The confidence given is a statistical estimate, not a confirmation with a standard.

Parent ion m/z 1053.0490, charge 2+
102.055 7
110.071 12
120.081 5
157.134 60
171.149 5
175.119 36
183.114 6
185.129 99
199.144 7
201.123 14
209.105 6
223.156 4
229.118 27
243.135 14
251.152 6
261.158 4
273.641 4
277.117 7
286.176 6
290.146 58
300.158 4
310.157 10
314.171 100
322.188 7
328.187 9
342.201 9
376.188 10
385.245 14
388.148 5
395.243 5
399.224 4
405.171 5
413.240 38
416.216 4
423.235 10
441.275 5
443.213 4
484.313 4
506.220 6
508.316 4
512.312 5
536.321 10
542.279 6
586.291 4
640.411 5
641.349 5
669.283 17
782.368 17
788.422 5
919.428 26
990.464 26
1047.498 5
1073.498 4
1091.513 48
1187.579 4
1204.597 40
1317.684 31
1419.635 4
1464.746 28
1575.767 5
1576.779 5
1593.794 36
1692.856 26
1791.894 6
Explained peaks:
| m/z | ion |
|---|---|
| 175.119 | y1 +R |
| 290.146 | y2 +D |
| 405.171 | y3 +D |
| 506.220 | y4 +T |
| 669.283 | y5 +Y |
| 782.368 | y6 +L |
| 919.428 | y7 +H |
| 990.464 | y8 +A |
| 1091.513 | y9 +T |
| 1204.597 | y10 +L |
| 1317.684 | y11 +L |
| 1464.746 | y12 +F |
| 1593.794 | y13 +E |
| 1692.856 | y14 +V |
| 185.129 | b2 +AL |
| 314.171 | b3 +E |
| 413.240 | b4 +V |
| 512.312 | b5 +V |
| 641.349 | b6 +E |
| 788.422 | b7 +F |
| 388.148 | y3-17 |
| 1073.498 | y9-18 |
| 1187.579 | y10-17 |
| 1575.767 | y13-18 |
| 1576.779 | y13-17 |
| 157.134 | a2 |
| 286.176 | a3 |
| 385.245 | a4 |
| 484.313 | a5 |
| 171.149 | int VV-28 |
| 199.144 | int VV |
| 201.123 | int EV-28 |
| 209.105 | int AH |
| 223.156 | int HL-28 |
| 229.118 | int EV |
| 243.135 | int LE |
| 251.152 | int HL |
| 261.158 | int FL |
| 277.117 | int EF |
| 322.188 | int AHL |
| 328.187 | int EVV |
| 342.201 | int LEV |
| 376.188 | int VEF |
| 423.235 | int LTAH |
| 102.055 | imm(E) |
| 110.071 | imm(H) |
| 120.081 | imm(F) |
First choice: ALEVVEFLLTAHLYTDDR (0.99)
PTMs: none
Elemental formula: C96H149N23O30
Calculated monoisotopic mass: 2104.0841 Da
Mass error: -0.3 ppm
Share of listed intensity explained: 91%
Cleavages seen: 16 of 17
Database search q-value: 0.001
Precursor neutral mass: 2104.083 Da

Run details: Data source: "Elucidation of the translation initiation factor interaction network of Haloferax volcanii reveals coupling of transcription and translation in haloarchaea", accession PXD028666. The sample derives from Haloferax volcanii. Nickel-chelating Sepharose affinity eluates dialyzed, trypsin digested, C18 desalted; nanoLC on 50 cm C18 column, Orbitrap Velos Pro, data-dependent CID or HCD MS/MS; Proteome Discoverer SEQUEST search. Recorded for this sample: material: cytoplasmic extract, nickel affinity eluate; extract: His6-tag co-affinity isolation, tryptic digest. The protease here was trypsin. The measurements used LTQ Orbitrap Velos as the mass spectrometer and HCD for fragmentation.